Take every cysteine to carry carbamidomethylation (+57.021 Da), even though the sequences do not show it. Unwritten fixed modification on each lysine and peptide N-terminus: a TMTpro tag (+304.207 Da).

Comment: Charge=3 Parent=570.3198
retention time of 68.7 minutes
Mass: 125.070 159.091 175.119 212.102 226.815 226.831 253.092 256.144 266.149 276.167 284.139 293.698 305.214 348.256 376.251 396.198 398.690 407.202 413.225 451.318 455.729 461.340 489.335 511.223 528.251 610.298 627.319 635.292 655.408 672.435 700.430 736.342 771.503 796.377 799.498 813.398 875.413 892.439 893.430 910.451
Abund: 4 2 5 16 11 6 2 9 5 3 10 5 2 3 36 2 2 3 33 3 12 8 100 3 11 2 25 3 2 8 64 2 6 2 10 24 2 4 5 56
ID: ALPNVPWVDHTR, 0.99
Observed mass: 1707.938 Da
Peak labels: [(489.335, "b2"), (700.430, "b4"), (910.451, "y7"), (376.251, "b1"), (413.225, "y3"), (627.319, "y5"), (813.398, "y6"), (212.102, "int. PN"), (455.729, "y7^2"), (528.251, "y4"), (284.139, "int. PW"), (799.498, "b5"), (256.144, "int. PW-28"), (672.435, "a4"), (461.340, "a2"), (771.503, "a5"), (893.430, "y7-17"), (175.119, "y1"), (892.439, "y7-18"), (348.256, "a1"), (276.167, "y2"), (407.202, "y6^2"), (511.223, "y4-17"), (635.292, "int. PWVDH"), (159.091, "Imm-W"), (253.092, "int. DH"), (610.298, "y5-17"), (305.214, "intact tag"), (796.377, "y6-17"), (396.198, "y3-17"), (398.690, "y6-17^2"), (736.342, "int. PWVDHT")]

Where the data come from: Protein digestion was performed with trypsin. MS used: Orbitrap Fusion Lumos.